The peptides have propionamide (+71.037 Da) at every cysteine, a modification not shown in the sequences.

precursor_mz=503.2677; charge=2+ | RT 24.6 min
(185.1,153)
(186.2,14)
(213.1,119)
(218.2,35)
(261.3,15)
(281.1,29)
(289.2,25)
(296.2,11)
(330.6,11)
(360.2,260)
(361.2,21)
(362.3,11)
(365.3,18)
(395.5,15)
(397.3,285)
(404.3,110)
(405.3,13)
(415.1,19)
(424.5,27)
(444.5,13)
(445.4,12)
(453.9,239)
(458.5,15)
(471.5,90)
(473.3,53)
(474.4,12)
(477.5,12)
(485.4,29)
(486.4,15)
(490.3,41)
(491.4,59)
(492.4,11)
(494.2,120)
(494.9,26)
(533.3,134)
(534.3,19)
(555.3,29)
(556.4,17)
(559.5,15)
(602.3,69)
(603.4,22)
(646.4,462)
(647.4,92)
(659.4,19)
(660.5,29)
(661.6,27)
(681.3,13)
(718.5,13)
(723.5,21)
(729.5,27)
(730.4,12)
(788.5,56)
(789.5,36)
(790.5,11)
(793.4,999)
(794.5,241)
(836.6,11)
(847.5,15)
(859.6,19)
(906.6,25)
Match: VIM(+15.99)IEGEAK [99%]
Molecular formula: C43H76N10O15S
Calculated mass: 1004.5212 Da
Share of listed intensity explained: 82%
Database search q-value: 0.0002
Precursor neutral mass: 1004.521 Da
Fragment matches:
* 185.1 = a2
* 213.1 = b2
* 218.2 = y2
* 360.2 = b3
* 361.2 = b3 M+1
* 397.3 = y7++
* 404.3 = y4
* 405.3 = y4 M+1
* 453.9 = y8++
* 473.3 = b4
* 474.4 = b4 M+1
* 494.2 = parent-H2O++
* 533.3 = y5
* 534.3 = y5 M+1
* 602.3 = b5
* 603.4 = b5 M+1
* 646.4 = y6
* 647.4 = y6 M+1
* 788.5 = b7
* 789.5 = b7 M+1
* 793.4 = y7
* 794.5 = y7 M+1
* 906.6 = y8

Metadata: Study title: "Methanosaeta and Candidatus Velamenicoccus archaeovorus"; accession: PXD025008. Conditions of this sample: run type: fraction series; organism: Methanosaeta and Candidatus Velamenicoccus archaeovorus (enrichment culture); material: cells; medium: methanogenic medium with limonene as carbon source; extract: 10 000 S pellet (10kS cells); fraction: gel slice 04. enzyme=trypsin. Precursors were fragmented using CID; instrument: LTQ Orbitrap Velos. Fragment m/z values are accurate only to about 0.5.